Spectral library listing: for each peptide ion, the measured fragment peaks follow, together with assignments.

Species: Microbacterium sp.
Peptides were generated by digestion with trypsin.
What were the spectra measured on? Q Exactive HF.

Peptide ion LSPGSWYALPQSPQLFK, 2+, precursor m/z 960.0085
147.113, 34 y1; 155.082, 69 int PG;
159.092, 30 imm. W; 172.108, 22;
173.092, 30; 201.123, 17 b2;
224.103, 49 int SPG-H2O; 226.119, 55 int PQ;
242.113, 139 int SPG; 244.130, 38;
259.140, 23; 274.118, 20 int SW;
294.181, 59 y2; 313.153, 40 int PQS;
339.203, 39 int LPQ; 350.149, 22 int WY;
382.187, 22; 400.198, 79;
407.266, 34 y3; 410.182, 42;
419.172, 18; 421.187, 32 int WYA;
426.239, 25 int LPQS; 428.193, 69 int PGSW;
445.220, 19; 480.184, 20;
486.269, 21 int PQLF; 490.208, 31;
497.209, 19; 538.261, 30 int PQSPQ;
563.262, 68; 573.232, 32;
591.256, 53 int PGSWY; 610.297, 29 b6-H2O;
628.310, 19 b6; 632.378, 186 y5;
634.301, 41; 644.282, 62;
651.347, 61 int PQSPQL; 662.294, 92 int PGSWYA;
711.345, 17; 719.410, 98 y6;
747.383, 53; 757.367, 51;
773.358, 17 b7-H2O; 775.378, 110;
798.414, 54; 844.400, 46 b8-H2O;
847.469, 19 y7; 859.953, 19 y15++;
862.408, 45 b8; 926.512, 34 y8-H2O;
944.521, 999 y8; 957.489, 21 b9-H2O;
975.497, 29 b9; 1057.606, 224 y9;
1128.643, 252 y10; 1291.706, 213 y11;
1292.686, 17; 1312.652, 19;
1477.787, 69 y12; 1564.825, 22 y13;
1621.843, 28 y14; 1718.883, 17 y15
Probability: 0.99

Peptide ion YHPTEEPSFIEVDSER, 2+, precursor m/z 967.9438
136.076, 24 imm. Y; 166.061, 200;
171.113, 43 int PT-CO; 175.119, 47 y1;
181.097, 20 int PT-H2O; 199.108, 52 int PT;
228.113, 82; 231.097, 11 int TE;
235.120, 48 int HP; 240.113, 19;
256.108, 13; 257.139, 18;
259.093, 15 int EE; 263.114, 27;
273.134, 236 a2; 284.103, 302;
301.130, 999 b2; 310.141, 42 int PTE-H2O;
328.150, 43 int PTE; 360.141, 20 int TEE;
391.193, 112 y3; 398.183, 14 b3;
429.198, 26; 457.193, 107 int PTEE;
506.219, 20 y4; 605.288, 33 y5;
628.276, 13 b5; 734.332, 34 y6;
757.314, 33 b6; 818.389, 24;
847.415, 23 y7; 994.481, 14 y8;
1081.506, 10 y9; 1082.511, 19;
1178.570, 174 y10; 1179.571, 290;
1290.605, 13; 1307.613, 32 y11;
1308.615, 80; 1419.642, 13;
1436.661, 22 y12; 1437.655, 63;
1520.689, 20 y13-NH3; 1537.687, 18 y13;
1538.700, 68; 1545.715, 14;
1548.678, 19; 1616.757, 10 y14-H2O;
1617.748, 64; 1618.721, 21;
1634.757, 203 y14; 1635.760, 939
Probability: 0.99

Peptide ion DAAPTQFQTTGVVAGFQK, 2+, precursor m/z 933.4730
129.102, 157 y1-H2O; 130.087, 100 y1-NH3;
141.102, 47 int AP-CO; 147.113, 130 y1;
159.076, 311 a2; 169.097, 50 int AP;
171.112, 230 int VA; 175.119, 79;
181.097, 244 int PT-H2O; 187.071, 728 b2;
199.107, 372 int PT; 213.086, 125;
216.134, 181; 230.112, 212 a3;
233.165, 99; 240.097, 99 b3-H2O;
240.134, 46 int AAP; 248.138, 47 int QF-CO;
257.161, 107 y2-H2O; 258.112, 211 b3;
258.143, 256 y2-NH3; 261.159, 107;
268.129, 47; 270.142, 50 int APT;
275.171, 213 y2; 276.134, 209 int QF;
309.155, 619; 327.166, 805 a4;
333.154, 47 int GFQ; 344.194, 47;
355.160, 45 b4; 377.181, 46 int TQF;
387.163, 76; 404.193, 80 int QFQ;
422.244, 167 y3; 446.241, 121;
474.232, 226 int PTQF; 479.260, 572 y4;
550.299, 717 y5; 584.272, 96 b6;
602.293, 243 int PTQFQ; 649.365, 548 y6;
685.333, 123; 748.433, 114 y7;
805.458, 523 y8; 844.399, 92;
906.503, 550 y9; 931.420, 161;
960.474, 95; 1007.552, 766 y10;
1030.482, 189; 1059.556, 44;
1117.595, 103 y11-H2O; 1118.584, 300 y11-NH3;
1130.597, 88; 1135.610, 563 y11;
1200.588, 127; 1264.673, 48 y12-H2O;
1282.676, 999 y12; 1347.661, 79;
1393.723, 163 y13-NH3; 1410.729, 174 y13;
1511.790, 210 y14; 1608.841, 260 y15
Probability: 0.99

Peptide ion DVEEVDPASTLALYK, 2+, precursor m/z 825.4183
120.081, 39; 127.087, 47;
129.102, 177 y1-H2O; 130.087, 82 y1-NH3;
136.076, 50 imm. Y; 141.102, 24 int PA-CO;
147.113, 137 y1; 169.097, 62 int PA;
175.119, 80; 183.113, 25;
185.129, 41 int LA; 187.108, 999 a2;
201.124, 43 int VE-CO; 211.108, 43 int VE-H2O;
213.087, 24 int DP; 215.103, 719 b2;
228.135, 38; 229.119, 43 int VE;
231.097, 99 int EE-CO; 241.082, 174 int EE-H2O;
259.092, 502 int EE; 261.156, 55;
272.172, 191; 296.161, 43;
310.177, 129 y2; 312.155, 38 int VDP;
326.133, 80 b3-H2O; 332.191, 79;
340.149, 92 int VEE-H2O; 344.145, 408 b3;
358.161, 90 int VEE; 385.256, 66;
386.156, 51; 409.173, 48;
423.262, 79 y3; 431.259, 49;
445.195, 42 a4; 455.179, 84 b4-H2O;
473.187, 422 b4; 494.298, 130 y4;
498.147, 45; 522.314, 53;
541.298, 109 int PASTLA; 572.258, 47 b5;
607.384, 44 y5; 636.381, 48;
654.382, 55; 656.328, 129;
684.396, 24; 708.429, 57 y6;
769.413, 97; 795.464, 104 y7;
836.309, 23; 837.311, 40;
866.503, 54 y8; 920.552, 40;
932.472, 39; 963.553, 818 y9;
991.594, 46; 992.583, 42;
1078.580, 504 y10; 1177.648, 234 y11;
1306.698, 114 y12; 1435.718, 44 y13
Probability: 0.99

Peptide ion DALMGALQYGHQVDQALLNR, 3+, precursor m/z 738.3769
159.076, 530 a2; 169.134, 252;
171.113, 74; 173.129, 239;
175.120, 269 y1; 185.129, 85 int AL;
187.071, 999 b2; 195.090, 81 int GH;
201.087, 75; 201.123, 136;
242.151, 239 int LQ; 255.134, 84;
260.107, 129 int MGA; 272.129, 84;
272.162, 104 a3; 289.163, 87 y2;
300.155, 705 b3; 402.249, 104 y3;
586.371, 75 y5; 714.426, 272 y6;
829.457, 87 y7; 928.527, 132 y8;
1056.589, 76 y9; 1057.585, 104;
1194.652, 77; 1250.672, 125 y11;
1414.722, 87
Probability: 0.99